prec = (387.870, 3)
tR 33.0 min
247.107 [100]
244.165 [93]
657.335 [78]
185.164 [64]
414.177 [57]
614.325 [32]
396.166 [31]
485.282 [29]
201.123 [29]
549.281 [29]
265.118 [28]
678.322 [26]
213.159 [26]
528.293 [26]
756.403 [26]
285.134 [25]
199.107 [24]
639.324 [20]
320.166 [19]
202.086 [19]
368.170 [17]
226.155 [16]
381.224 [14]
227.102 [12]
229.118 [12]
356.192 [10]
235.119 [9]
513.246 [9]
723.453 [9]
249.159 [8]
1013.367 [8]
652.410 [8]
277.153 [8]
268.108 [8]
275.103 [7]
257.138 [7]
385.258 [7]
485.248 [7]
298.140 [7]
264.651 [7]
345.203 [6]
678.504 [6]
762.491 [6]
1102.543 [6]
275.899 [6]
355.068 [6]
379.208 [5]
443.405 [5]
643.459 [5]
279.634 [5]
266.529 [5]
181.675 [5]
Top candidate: EYLVEFHPK (confidence 99%)
Molecular formula: C56H80N12O15 | Monoisotopic mass: 1160.5866 Da | Cleavages seen: 5 of 8 | Protein: Cytochrome c oxidase-like protein (CTHT_0014210, G0S1N2) | Residues: 196-204
Fragment annotation:
- y2-H2O, 226.155
- y2, 244.165
- y4++, 264.651
- a2, 265.118
- b2-H2O, 275.103
- y5-H2O++, 320.166
- y3, 381.224
- internal-EFH-H2O, 396.166
- internal-EFH, 414.177
- internal-VEFH, 513.246
- y4, 528.293
- y5-H2O, 639.324
- y5, 657.335
- y6, 756.403

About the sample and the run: Taxonomy: Thermochaetoides thermophila. Experimental condition: material: purified mitochondrial complex I. Proteins were subjected to digestion with trypsin. The fragmentation method was HCD, and the measurements were made on Orbitrap Fusion Lumos.